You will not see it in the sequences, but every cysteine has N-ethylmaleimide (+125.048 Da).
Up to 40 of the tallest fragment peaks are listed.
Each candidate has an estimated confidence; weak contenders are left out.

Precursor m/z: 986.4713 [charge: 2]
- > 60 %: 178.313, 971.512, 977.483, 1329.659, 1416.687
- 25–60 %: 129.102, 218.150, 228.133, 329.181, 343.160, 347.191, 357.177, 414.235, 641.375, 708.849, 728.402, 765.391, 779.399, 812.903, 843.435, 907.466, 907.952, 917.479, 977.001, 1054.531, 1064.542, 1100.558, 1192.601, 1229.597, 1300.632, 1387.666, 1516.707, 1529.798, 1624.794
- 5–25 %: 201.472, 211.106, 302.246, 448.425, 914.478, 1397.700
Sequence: VQEVESAEEGWSPAQGIR, very high, 99%
Modifications: none | Chemical formula: C84H130N24O31 | Calculated monoisotopic mass: 1970.9334 Da | Bonds covered: 11 of 17 | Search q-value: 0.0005 | Neutral mass: 1970.928 Da
Fragment annotation:
b2-NH3+	211.106
b2+	228.133
a3+	329.181
b3+	357.177
y6+	641.375
y7+	728.402
y8+	914.478
y9+	971.512
precursor-H2O++	977.483
y10+	1100.558
y11+	1229.597
y12+	1300.632
y13+	1387.666
y14+	1516.707
Looks chimeric with: GVEGVLSHQFTQNNLEAK, 2+, precursor 986.00. Ions: y2+ 218.150, b4+ 343.160, y3+ 347.191, b9+ 907.466, b10+ 1054.531, y9+ 1064.542, y10+ 1192.601, y11+ 1329.659, y12+ 1416.687

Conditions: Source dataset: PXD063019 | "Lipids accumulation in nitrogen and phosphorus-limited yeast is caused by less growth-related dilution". The study covers Yarrowia lipolytica and Rhodotorula toruloides. Sample conditions: strain: IFO0880; material: cells; method: label-free data-dependent acquisition, Orbitrap Fusion Lumos. The peptides come from proteins digested with trypsin. Fragment ions were generated by HCD.